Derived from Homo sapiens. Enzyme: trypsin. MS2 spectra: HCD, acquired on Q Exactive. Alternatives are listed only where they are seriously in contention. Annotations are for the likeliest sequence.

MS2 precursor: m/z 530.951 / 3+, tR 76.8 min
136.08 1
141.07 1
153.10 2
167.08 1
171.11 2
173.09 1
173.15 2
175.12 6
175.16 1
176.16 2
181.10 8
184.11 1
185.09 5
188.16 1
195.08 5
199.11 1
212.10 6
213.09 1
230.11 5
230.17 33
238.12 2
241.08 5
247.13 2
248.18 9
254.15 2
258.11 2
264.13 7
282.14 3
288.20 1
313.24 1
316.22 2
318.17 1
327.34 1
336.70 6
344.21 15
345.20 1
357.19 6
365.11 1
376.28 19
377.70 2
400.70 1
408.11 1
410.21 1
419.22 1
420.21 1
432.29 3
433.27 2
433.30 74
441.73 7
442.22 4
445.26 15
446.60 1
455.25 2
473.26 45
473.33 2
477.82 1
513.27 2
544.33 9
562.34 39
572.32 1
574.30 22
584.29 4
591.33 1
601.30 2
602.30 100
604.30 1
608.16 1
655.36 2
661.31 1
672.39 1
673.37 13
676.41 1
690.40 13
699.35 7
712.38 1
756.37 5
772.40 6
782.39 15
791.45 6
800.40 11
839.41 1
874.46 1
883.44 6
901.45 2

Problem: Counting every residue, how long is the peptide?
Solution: A total of 10 residues.

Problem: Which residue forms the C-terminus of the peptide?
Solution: Lysine (K)

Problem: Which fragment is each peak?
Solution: 376.28 (y(1) +K(tmt)), 433.30 (y(2) +G), 562.34 (y(3) +E), 690.40 (y(4) +Q), 791.45 (y(5) +T), 344.21 (b(1) +(tmt)-N), 473.26 (b(2) +E), 602.30 (b(3) +E), 699.35 (b(4) +P), 800.40 (b(5) +T), 901.45 (b(6) +T), 544.33 (y(3)-H2O), 672.39 (y(4)-H2O), 673.37 (y(4)-NH3), 336.70 (y(4)-H2O++), 455.25 (b(2)-H2O), 584.29 (b(3)-H2O), 782.39 (b(5)-H2O), 883.44 (b(6)-H2O), 316.22 (a(1)), 445.26 (a(2)), 574.30 (a(3)), 772.40 (a(5)), 171.11 (PT-CO internal), 181.10 (PT-H2O internal), 199.11 (PT internal), 212.10 (TQ-H2O internal), 230.11 (TQ internal), 258.11 (QE internal), 230.17 (tag ion)

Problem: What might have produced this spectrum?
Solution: (tmt)-NEEPTTQEGK(tmt) (almost certain, 99%)

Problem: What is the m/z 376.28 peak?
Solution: What appears at m/z 376.28 is y(1), namely the last residue (K), charge 1+.

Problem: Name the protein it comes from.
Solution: Cytospin-B (SPECC1, Q5M775), residues 453 to 462.

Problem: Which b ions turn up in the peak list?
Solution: b1, b2, b3, b4, b5 and b6.